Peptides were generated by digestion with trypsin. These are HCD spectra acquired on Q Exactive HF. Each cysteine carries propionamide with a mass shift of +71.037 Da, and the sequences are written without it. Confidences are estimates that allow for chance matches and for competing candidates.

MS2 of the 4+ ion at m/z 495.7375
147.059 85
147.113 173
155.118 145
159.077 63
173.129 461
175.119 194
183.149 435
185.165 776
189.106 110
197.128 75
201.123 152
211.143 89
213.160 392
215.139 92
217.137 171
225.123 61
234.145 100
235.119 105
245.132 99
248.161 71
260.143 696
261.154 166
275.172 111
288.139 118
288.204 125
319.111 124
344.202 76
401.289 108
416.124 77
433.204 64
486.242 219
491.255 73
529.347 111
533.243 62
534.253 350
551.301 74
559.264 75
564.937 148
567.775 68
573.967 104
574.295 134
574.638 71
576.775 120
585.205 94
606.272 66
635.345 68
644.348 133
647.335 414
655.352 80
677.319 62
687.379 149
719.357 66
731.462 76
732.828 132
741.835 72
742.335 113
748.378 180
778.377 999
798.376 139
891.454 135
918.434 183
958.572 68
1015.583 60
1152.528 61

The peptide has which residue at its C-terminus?
Lysine [K].

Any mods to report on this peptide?
Negative.

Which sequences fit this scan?
CLPIESNPHSFDSPHTK
P(correct): 99%

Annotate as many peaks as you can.
a1 (147.06); y1 (147.11); y2 (248.16); a2 (260.14); b2 (288.14); y5-H2O (551.30); y15+++ (564.94); y10-H2O++ (567.78); y10++ (576.78); y12++ (677.32); y13-H2O++ (732.83); y13++ (741.84); y13++ iso1 (742.34); y8 (918.43); y10 (1152.53)